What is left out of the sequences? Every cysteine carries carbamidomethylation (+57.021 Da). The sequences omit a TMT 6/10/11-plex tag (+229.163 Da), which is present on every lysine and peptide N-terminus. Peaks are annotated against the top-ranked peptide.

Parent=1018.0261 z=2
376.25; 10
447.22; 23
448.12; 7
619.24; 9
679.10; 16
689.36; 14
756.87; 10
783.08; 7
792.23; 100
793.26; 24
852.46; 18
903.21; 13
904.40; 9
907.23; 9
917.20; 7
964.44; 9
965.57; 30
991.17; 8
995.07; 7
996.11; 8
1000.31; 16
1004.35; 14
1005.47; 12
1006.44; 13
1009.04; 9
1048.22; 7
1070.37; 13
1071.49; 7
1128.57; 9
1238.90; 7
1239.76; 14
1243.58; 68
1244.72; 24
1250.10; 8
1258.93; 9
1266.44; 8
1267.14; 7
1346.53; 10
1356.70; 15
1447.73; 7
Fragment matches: y5+ = 679.10, y6+ = 792.23, y7+ = 907.23, y8+ = 1070.37, y10+ = 1346.53, y11+ = 1447.73, b5+ = 689.36, b6+ = 852.46, b7+ = 965.57, b8+ = 1128.57, b9+ = 1243.58, b10+ = 1356.70, parent-H2O++ = 1009.04, y6+ isotope = 793.26, y8+ isotope = 1071.49, b9+ isotope = 1244.72
Interpretation: SLGTTYIYDIPEMFR
Reliability: 99%
Close rivals: none
Mods: only the fixed ones
Elemental formula: C91[13C]4H144N19[15N]O27S
Precursor mass error: +2.0 ppm
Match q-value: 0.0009
Protein: Acetyl-CoA carboxylase 1 (ACACA, Q13085)
Position in protein: 1592-1606
Taxon: Homo sapiens
Observed mass: 2034.038 Da
Order not shown by the fragments: S1-T4, P11-R15

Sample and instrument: Biological source: Homo sapiens. The proteins had been digested by trypsin. Fragmentation technique: CID. Fragment masses are of low resolution, good to about 0.5 m/z.